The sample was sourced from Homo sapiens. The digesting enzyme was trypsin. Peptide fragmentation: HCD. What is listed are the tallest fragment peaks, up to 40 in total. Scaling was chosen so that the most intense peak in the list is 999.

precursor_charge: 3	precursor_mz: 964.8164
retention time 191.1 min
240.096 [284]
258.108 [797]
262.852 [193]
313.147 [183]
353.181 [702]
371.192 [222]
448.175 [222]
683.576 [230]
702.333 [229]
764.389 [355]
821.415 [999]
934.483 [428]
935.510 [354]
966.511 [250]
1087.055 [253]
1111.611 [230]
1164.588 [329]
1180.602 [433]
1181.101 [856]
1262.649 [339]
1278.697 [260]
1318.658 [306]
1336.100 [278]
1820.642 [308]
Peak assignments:
y6 764.39
y7 +G 821.42
y10 +TEL 1164.59
y19^2 1087.06
b2 +EQ 258.11
b3 +L 371.19
b2-H2O 240.10
b3-H2O 353.18
Best candidate: EQLYWELSQLTHSITELGPYTLDR [likely, 65%]; alternatively Q(deam)QLYWELSQLTHSITELGPYTLDR [unlikely, 20%]
Neutral mass: 2891.427 Da